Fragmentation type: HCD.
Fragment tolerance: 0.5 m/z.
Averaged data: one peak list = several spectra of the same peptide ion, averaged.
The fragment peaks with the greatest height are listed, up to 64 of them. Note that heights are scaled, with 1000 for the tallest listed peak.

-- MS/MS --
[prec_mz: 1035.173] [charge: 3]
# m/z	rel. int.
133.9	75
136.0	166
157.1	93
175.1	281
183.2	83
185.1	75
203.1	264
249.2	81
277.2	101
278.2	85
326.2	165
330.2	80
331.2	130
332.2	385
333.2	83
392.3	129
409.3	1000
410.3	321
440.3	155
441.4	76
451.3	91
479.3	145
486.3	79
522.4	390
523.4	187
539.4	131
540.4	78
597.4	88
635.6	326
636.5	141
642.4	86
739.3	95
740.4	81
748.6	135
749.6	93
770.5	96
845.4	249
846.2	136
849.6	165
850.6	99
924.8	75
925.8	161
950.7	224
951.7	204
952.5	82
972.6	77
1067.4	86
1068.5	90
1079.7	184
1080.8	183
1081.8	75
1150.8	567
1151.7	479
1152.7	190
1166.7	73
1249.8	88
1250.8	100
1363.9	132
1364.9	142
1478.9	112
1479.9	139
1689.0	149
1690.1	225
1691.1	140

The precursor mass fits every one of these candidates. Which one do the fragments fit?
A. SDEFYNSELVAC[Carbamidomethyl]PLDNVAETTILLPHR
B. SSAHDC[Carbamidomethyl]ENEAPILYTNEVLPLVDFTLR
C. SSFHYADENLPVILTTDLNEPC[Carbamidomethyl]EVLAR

A, which is SDEFYNSELVAC[Carbamidomethyl]PLDNVAETTILLPHR. A count of matched b and y ions gives 22 for A, 5 for B and 2 for C.

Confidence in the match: 99%
What each peak is:
  409.3 y3
  522.4 y4
  635.6 y5
  748.6 y6
  849.6 y7
  950.7 y8
  1079.7 y9
  1150.8 y10
  1249.8 y11
  1363.9 y12
  1478.9 y13
  1689.0 y15
  845.4 y15²⁺
  203.1 b2
  332.2 b3
  479.3 b4
  642.4 b5
  972.6 b8
  392.3 y3-NH3
  185.1 b2-H2O
  739.3 b6-NH3
  1166.7 b10-H2O
  451.3 a4
  157.1 y1-H2O or y2²⁺
  175.1 y1 or a2
  1068.5 b9-NH3 or b19-H2O²⁺
  136.0 immonium Y
  410.3 y3 M+1
  636.5 y5 M+1
  850.6 y7 M+1
  1151.7 y10 M+1